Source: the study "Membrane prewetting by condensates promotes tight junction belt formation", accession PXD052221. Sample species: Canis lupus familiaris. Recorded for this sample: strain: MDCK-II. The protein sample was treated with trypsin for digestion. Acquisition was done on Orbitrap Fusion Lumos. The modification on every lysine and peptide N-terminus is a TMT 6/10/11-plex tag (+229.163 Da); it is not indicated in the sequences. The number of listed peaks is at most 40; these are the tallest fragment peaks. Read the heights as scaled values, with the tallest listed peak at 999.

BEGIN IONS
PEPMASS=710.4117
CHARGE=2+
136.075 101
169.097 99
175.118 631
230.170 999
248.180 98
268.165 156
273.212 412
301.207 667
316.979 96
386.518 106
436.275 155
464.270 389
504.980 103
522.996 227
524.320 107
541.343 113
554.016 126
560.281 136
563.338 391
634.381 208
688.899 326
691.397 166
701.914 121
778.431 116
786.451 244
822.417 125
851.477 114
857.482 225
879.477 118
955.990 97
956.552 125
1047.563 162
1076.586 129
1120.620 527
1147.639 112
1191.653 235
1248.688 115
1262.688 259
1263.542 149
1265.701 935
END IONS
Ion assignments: 136.075 = immonium Y | 169.097 = int(PA) | 175.118 = y1 | 230.170 = intact tag | 268.165 = int(PAV) | 273.212 = a1 | 301.207 = b1 | 436.275 = a2 | 464.270 = b2 | 524.320 = y5-17 | 541.343 = y5 | 563.338 = b3 | 634.381 = b4 | 691.397 = b5 | 778.431 = b6 | 786.451 = y8 | 851.477 = a7 | 857.482 = y9 | 879.477 = b7 | 956.552 = y10 | 1047.563 = b9
ID: AYVAGSTPAVVR
Est. probability: 99%
Lower-ranked matches: none in contention
Chemical formula: C61[13C]4H107N16[15N]O18; Monoisotopic mass: 1418.8085 Da; Error: +0.3 ppm; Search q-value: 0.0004; Observed mass: 1418.809 Da; Residues the ladder does not order: P8-A9